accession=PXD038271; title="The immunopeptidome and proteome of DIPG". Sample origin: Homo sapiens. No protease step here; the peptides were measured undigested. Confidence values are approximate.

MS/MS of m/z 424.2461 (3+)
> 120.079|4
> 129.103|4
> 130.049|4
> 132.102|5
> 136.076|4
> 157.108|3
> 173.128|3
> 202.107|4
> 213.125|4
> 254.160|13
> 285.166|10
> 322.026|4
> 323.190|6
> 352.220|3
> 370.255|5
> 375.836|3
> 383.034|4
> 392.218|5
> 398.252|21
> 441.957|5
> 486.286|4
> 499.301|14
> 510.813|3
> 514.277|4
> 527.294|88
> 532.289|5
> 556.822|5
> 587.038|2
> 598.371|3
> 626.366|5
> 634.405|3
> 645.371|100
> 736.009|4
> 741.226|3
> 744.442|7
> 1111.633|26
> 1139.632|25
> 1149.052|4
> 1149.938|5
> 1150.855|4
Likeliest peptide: RQLEVPRPYI
Probability correct: 99%
Formula: C58H95N17O15 | Calculated monoisotopic mass: 1269.7194 Da | Share of listed intensity explained: 80% | Bond coverage: 6 of 9 | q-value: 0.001 | Species: Homo sapiens | Order taken from the database: R1-Q2, P6-R7, P8-Y9
Ion assignments: 645.371 = y5, 527.294 = b4, 1111.633 = a9, 1139.632 = b9, 398.252 = b3, 499.301 = a4, 254.160 = internal PR, 285.166 = b2, 744.442 = y6, 323.190 = y5++, 132.102 = y1, 370.255 = a3, 626.366 = b5, 392.218 = y3, 514.277 = internal PRPY, 136.076 = imm(Y), 598.371 = a5